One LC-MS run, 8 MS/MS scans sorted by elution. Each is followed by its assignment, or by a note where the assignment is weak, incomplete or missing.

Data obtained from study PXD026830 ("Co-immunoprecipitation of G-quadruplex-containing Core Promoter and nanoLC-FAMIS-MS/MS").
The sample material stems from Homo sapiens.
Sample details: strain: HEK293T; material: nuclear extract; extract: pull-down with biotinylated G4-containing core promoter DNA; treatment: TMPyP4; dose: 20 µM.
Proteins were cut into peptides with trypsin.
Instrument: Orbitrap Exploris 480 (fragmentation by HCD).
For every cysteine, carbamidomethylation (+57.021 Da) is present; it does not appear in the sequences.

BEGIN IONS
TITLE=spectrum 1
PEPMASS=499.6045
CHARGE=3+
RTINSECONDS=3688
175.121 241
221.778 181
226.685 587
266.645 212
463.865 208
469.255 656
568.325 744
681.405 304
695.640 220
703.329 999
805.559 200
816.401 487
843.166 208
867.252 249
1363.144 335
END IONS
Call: M[Oxidation]RNGIDILVGT[Dehydrated]PGR
Probability correct: 35%
Explained peaks:
y1 175.121
y5 469.255
y6 568.325
y7 681.405
b6 703.329
b7 816.401

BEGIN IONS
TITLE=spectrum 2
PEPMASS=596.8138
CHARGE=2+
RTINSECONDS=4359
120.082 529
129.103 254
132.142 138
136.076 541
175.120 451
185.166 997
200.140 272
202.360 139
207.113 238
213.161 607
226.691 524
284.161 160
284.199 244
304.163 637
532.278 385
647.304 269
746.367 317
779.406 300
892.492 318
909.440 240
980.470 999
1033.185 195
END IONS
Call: LVAYVDLDER
Probability correct: 99%
Explained peaks:
immonium Y 136.076
y1 175.120
a2 185.166
b2 213.161
b3 284.199
y2 304.163
y4 532.278
y5 647.304
y6 746.367
y7 909.440
y8 980.470

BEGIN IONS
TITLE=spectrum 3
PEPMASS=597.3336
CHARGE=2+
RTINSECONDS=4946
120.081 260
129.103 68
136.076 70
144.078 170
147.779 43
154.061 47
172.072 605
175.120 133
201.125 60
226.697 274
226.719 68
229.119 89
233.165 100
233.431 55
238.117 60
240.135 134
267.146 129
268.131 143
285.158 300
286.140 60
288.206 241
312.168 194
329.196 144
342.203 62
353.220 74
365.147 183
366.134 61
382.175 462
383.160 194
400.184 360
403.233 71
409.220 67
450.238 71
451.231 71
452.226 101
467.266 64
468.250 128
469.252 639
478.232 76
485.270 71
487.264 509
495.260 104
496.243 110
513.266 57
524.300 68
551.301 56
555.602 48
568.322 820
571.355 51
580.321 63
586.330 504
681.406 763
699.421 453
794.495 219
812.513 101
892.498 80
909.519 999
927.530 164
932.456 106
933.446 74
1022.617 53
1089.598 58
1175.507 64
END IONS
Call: no reliable match

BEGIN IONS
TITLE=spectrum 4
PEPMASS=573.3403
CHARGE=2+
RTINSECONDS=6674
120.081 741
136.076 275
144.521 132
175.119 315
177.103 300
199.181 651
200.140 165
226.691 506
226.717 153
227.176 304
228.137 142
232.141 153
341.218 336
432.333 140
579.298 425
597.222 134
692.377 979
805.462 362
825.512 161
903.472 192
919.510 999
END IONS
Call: LLNILM[Dioxidation]QLR
Probability correct: 85%
Explained peaks:
y1 175.119
a2 199.181
internal LN-CO 200.140
b2 227.176
internal LN 228.137
b3 341.218
y4 579.298
y5 692.377
y6 805.462
y7 919.510

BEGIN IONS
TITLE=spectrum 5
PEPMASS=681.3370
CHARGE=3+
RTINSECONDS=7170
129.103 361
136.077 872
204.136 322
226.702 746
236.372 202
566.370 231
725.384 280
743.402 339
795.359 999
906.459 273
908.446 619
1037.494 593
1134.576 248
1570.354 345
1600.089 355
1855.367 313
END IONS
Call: EKVGEVTYVELLM[Dioxidation]DAEGK
Probability correct: 40%
Explained peaks:
y1-H2O 129.103
immonium Y 136.077
y2 204.136
b7-H2O 725.384
b7 743.402
y7 795.359
b8 906.459
y8 908.446
y9 1037.494
b10 1134.576

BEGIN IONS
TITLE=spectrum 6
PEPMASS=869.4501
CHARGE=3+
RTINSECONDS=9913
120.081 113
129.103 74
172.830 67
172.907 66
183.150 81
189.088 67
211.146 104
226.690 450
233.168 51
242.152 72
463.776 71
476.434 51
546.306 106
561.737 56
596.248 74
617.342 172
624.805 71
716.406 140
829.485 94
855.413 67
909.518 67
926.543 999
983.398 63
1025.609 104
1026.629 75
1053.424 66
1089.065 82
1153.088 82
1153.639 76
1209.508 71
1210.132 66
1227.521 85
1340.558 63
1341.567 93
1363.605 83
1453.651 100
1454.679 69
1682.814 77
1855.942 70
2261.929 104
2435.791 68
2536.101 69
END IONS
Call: TSIEDQDELSSLLQVPLVAGTVNR with a sodium ion in place of a proton (+21.982 Da); the site is not settled
Probability correct: 90%
Explained peaks:
internal PL-CO 183.150
b2 189.088
internal PL 211.146
internal LQ 242.152
y9++ 463.776
y5 546.306
y6 617.342
y7 716.406
y8 829.485
y17++ 909.518
y9 926.543
y10 1025.609
b9 1053.424
y21++ 1153.088
b11-H2O 1209.508
b11 1227.521
b12 1340.558
b12 isotope 1341.567
b13 1453.651

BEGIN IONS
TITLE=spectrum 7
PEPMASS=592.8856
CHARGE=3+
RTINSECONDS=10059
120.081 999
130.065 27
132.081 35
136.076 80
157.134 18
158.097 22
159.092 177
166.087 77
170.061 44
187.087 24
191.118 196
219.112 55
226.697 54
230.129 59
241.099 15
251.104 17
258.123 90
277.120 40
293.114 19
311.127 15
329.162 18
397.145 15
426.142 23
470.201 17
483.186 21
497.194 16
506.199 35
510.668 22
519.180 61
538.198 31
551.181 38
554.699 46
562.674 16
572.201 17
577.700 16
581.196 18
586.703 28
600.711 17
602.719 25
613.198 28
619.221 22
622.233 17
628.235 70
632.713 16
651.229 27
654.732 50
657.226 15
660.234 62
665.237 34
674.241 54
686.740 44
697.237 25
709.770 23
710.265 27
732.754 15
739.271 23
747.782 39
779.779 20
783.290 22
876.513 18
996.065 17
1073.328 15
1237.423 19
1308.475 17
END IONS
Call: FAWAIDM[Oxidation]ADEDYEF, carrying a calcium ion in place of two protons (+37.947 Da) at an undetermined site
Probability correct: 20%
Competing matches: FAW[Oxidation]AIDMADEDYEF plus a calcium ion in place of two protons (+37.947 Da), site not determined 5%
Too few site-determining ions to place the modification firmly.
Explained peaks (top candidate):
immonium F 120.081
immonium Y 136.076
immonium W 159.092
y1 166.087
a2 191.118
b2 219.112
internal AW-CO 230.129
internal AW 258.123
y2-H2O 277.120
internal YE 293.114
internal AWA 329.162
y8 1073.328
y10-CH4SO 1237.423

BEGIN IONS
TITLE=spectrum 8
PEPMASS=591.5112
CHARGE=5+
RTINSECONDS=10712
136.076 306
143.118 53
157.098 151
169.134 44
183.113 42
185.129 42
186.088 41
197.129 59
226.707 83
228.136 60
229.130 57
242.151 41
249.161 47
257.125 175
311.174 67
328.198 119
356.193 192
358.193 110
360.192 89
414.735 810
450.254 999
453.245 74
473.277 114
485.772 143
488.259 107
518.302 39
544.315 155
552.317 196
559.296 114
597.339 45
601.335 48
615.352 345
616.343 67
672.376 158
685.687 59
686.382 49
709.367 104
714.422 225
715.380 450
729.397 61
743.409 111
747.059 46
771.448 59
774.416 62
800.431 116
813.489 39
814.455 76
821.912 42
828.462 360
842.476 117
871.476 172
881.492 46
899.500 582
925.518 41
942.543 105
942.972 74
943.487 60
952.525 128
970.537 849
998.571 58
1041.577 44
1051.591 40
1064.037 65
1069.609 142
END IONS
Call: VGAGAPVYLAAVLEYLTAEILELAGNAAR + a calcium ion in place of two protons (+37.947 Da) (site open)
Probability correct: 90%
Explained peaks:
immonium Y 136.076
b2 157.098
internal PV-CO 169.134
internal LA 185.129
internal NA 186.088
internal PV 197.129
b3 228.136
y2-NH3 229.130
internal AAV 242.151
internal NAA 257.125
a5 328.198
b5 356.193
internal PVY 360.192
b6 453.245
internal PVYL 473.277
y5 488.259
internal PVYLA 544.315
b7 552.317
y6 559.296
internal PVYLAA 615.352
y7 672.376
b8 715.380
y15++ 821.912
b9 828.462
b10-H2O 881.492
b10 899.500
a11 942.543
y17++ 942.972
b11-H2O 952.525
b11 970.537
b12-H2O 1051.591
b12 1069.609